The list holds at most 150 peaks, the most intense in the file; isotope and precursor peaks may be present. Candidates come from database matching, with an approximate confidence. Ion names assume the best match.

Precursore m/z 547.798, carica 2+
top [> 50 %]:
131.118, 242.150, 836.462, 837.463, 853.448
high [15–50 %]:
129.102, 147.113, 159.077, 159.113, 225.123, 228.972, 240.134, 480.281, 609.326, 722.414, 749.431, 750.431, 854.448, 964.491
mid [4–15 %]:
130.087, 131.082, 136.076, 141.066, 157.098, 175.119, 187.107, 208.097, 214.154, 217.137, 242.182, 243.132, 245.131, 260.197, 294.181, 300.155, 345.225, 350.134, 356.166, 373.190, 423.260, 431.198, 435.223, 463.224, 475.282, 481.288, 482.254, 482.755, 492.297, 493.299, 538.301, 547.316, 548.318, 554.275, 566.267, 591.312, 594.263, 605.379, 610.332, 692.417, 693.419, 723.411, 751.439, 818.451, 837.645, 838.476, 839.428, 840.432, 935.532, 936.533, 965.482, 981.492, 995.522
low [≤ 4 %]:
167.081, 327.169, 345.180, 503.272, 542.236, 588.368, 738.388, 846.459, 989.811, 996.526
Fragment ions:
- y1, 147.113
- y2, 260.197
- y3, 423.260
- y4, 480.281
- y5, 609.326
- y6, 722.414
- y7, 853.448
- b2, 242.150
- b3, 373.190
- y1-H2O, 129.102
- y1-NH3, 130.087
- y5-H2O, 591.312
- y8-H2O^2, 482.254
- b2-NH3, 225.123
- b3-NH3, 356.166
- a2, 214.154
- internal-IEG, 300.155
- internal-EGY, 350.134
- internal-MIEG, 431.198
- Imm-Y, 136.076
- y4 isotope, 481.288
- y8-H2O^2 isotope, 482.755
- y5 isotope, 610.332
- y6 isotope, 723.411
- y7 isotope, 854.448
Plausible peptides:
* LQMIEGYLK [0.99]
Formula: C50H83N11O14S
Monoisotopic mass: 1093.5842 Da
Share of listed intensity explained: 37%
Bonds covered: 7 of 8
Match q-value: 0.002
Neutral mass: 1093.581 Da
Order not fixed by the main ion series: L1-Q2

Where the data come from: The sample: organism: Metallosphaera javensis and Candidatus Micrarchaeota ARM-1; material: whole cells; treatment: co-culture with symbiont ARM-1. Digestion enzyme: trypsin. MS instrument: Orbitrap Exploris 480 | fragmentation: HCD.